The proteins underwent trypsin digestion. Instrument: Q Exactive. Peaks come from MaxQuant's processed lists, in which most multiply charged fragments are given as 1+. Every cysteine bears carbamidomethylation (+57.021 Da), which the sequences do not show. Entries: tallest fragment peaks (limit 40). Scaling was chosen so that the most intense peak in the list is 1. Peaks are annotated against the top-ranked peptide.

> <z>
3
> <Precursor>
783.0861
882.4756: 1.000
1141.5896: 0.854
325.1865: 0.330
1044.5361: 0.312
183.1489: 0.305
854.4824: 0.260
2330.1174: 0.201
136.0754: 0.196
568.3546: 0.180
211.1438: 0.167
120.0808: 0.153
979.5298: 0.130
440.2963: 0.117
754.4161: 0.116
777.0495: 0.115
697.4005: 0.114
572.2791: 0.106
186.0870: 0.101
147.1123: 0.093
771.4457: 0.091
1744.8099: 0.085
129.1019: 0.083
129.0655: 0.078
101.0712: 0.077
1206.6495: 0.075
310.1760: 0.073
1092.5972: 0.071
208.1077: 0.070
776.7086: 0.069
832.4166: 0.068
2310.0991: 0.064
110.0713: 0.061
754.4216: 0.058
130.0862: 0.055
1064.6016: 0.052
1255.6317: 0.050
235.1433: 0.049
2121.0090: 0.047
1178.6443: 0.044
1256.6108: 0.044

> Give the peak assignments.
882.4756,b8
1141.5896,y9
325.1865,int. PLN
1044.5361,y8
183.1489,int. PL-CO
854.4824,a8
136.0754,immonium Y
568.3546,b5
211.1438,int. PL
120.0808,immonium F
979.5298,b9
440.2963,b4
697.4005,b6
186.0870,int. GQ
147.1123,y1
129.1019,y1-H2O
101.0712,immonium Q
1206.6495,b11
310.1760,y2
754.4216,b7
130.0862,y1-NH3
1255.6317,y10

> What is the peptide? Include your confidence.
RLGLQEGQPLNPPTFELFYK [0.99]

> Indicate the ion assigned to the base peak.
m/z 882.4756 corresponds to b8, i.e. the first 8 residues (RLGLQEGQ), charge 1+.